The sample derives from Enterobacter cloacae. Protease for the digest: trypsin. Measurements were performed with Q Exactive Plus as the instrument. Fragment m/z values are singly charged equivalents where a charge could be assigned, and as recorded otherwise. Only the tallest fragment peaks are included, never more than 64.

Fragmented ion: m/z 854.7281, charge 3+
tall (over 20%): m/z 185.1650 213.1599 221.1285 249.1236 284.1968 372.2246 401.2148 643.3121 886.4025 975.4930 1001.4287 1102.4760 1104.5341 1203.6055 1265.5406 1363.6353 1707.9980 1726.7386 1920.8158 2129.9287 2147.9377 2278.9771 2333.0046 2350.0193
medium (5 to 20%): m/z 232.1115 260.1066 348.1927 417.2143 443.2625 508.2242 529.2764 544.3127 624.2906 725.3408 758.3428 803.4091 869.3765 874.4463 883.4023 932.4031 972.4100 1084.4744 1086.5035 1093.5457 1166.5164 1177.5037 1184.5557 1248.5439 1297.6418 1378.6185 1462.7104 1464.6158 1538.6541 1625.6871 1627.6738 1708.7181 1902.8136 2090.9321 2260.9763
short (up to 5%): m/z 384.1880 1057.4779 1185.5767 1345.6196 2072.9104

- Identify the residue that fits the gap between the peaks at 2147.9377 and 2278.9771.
  The peaks are 131.0394 apart, matching methionine (M) with residue mass 131.0405.

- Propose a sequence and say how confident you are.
    LVAMGGIGHTSC[Carbamidomethyl]LYTDQDNQPER [very strong, 99%]

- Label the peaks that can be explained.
  a2+ (185.1650) | b2+ (213.1599) | int. AMG (260.1066) | b3+ (284.1968) | y3-NH3+ (384.1880) | y3+ (401.2148) | b6+ (529.2764) | y5+ (643.3121) | y6+ (758.3428) | y7-NH3+ (869.3765) | y7+ (886.4025) | y15++ (932.4031) | y8+ (1001.4287) | y9-H2O+ (1084.4744) | y9+ (1102.4760) | y21-H2O++ (1166.5164) | b12+ (1184.5557) | y10+ (1265.5406) | b13+ (1297.6418) | y11+ (1378.6185) | y12+ (1538.6541) | y13+ (1625.6871) | y14-H2O+ (1708.7181) | y14+ (1726.7386) | y16+ (1920.8158) | y18-H2O+ (2072.9104) | y18+ (2090.9321) | y19-H2O+ (2129.9287) | y19+ (2147.9377) | y20-H2O+ (2260.9763) | y20+ (2278.9771) | y21-NH3+ (2333.0046) | y21+ (2350.0193)

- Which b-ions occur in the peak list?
  b2, b3, b6, b12 and b13.